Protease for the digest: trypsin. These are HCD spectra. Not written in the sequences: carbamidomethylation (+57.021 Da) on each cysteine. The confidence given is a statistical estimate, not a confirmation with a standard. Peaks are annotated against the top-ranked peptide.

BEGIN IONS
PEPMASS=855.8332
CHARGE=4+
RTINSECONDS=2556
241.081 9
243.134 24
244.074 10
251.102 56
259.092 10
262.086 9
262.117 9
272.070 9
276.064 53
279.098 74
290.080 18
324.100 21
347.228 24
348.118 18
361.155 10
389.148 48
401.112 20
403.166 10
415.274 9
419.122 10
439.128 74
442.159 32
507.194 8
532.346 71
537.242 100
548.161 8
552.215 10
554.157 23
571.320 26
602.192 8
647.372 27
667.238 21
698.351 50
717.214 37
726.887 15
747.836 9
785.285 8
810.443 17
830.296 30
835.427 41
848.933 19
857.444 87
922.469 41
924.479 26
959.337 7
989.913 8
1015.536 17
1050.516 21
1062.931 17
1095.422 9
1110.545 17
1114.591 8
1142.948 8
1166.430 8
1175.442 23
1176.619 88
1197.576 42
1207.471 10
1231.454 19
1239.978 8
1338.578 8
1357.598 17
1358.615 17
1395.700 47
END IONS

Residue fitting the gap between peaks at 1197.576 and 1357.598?
The distance between the peaks is 160.022, which fits the residue mass of cysteine (C) with carbamidomethylation, 160.031.

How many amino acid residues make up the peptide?
Number of residues: 27.

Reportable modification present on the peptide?
Yes, it carries oxidation on M14.

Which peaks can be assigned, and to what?
347.228 [y3 +ISK], 532.346 [y5 +GK], 647.372 [y6 +D], 810.443 [y7 +Y], 924.479 [y8 +N], 1110.545 [y10 +GE], 1197.576 [y11 +S], 1357.598 [y12 +C], 747.836 [y13(2+) +H], 279.098 [b2 +YD], 442.159 [b3 +Y], 602.192 [b4 +C], 717.214 [b5 +D], 830.296 [b6 +I], 1166.430 [y19-17(2+)], 251.102 [a2], 389.148 [internal CDI], 401.112 [internal ECE-18], 403.166 [internal LEC], 419.122 [internal ECE], 439.128 [internal DYC], 552.215 [internal YCDI], 554.157 [internal DYCD]

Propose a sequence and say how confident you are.
YDYCDILECEEECM[Oxidation]HCSGENYDGKISK
Conf.: 99%

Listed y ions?
y3, y5, y6, y7, y8, y10, y11, y12 and y13.

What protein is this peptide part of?
Plasminogen (PLG, P00747), residues 173 to 199.

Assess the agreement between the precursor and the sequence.
Calculated m/z 855.8331 implies an error of +0.1 ppm.

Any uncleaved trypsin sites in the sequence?
1; cleavage was missed after K24.